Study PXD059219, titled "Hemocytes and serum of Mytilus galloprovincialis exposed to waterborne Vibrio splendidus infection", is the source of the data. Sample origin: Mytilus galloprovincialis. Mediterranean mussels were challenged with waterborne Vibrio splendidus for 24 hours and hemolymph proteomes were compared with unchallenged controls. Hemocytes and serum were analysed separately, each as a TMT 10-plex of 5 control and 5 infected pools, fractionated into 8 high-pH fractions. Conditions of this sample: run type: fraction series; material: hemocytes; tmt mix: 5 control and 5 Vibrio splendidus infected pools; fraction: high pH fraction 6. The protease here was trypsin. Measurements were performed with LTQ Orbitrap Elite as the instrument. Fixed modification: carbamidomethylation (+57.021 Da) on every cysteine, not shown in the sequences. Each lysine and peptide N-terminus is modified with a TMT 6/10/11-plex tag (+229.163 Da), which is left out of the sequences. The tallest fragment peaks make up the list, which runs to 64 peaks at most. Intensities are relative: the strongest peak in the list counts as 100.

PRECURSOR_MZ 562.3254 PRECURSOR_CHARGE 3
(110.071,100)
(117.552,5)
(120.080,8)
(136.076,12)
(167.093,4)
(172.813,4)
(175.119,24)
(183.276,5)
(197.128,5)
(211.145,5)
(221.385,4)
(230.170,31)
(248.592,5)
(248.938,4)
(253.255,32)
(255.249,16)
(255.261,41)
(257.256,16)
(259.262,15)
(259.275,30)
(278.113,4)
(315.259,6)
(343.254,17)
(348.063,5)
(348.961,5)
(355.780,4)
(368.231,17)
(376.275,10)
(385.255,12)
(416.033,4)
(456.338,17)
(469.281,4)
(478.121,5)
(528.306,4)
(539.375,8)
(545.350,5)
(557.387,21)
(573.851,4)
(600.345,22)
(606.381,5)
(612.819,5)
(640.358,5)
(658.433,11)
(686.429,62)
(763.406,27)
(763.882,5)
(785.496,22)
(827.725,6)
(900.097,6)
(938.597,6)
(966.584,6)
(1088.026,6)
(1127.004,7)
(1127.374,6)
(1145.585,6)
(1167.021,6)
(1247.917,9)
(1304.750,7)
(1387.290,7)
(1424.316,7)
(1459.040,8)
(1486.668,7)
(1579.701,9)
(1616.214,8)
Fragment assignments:
  110.071 imm H
  686.429 b4
  230.170 whole tag
  763.406 y6
  175.119 y1
  785.496 b5
  600.345 y5
  557.387 b3
  456.338 b2
  368.231 y3-17
  343.254 b1
  136.076 imm Y
  385.255 y3
  658.433 a4
  539.375 b3-18
  315.259 a1
  211.145 internal PL
  278.113 internal YN
  469.281 y4-17
Call: ILTEVHYNTPLR (99%)
Modified residues: only the fixed ones | Molecular formula: C74[13C]4H126N19[15N]O21 | Theoretical neutral mass: 1683.9511 Da | Bond coverage: 9 of 11 | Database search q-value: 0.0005 | From protein: NADH dehydrogenase [ubiquinone] 1 alpha subcomplex subunit 11 (MGAL_10B031310, A0A8B6EXL9) | Protein positions: 22-33 | Measured neutral mass: 1683.954 Da | Stretches of unproven order: N8-T9, P10-L11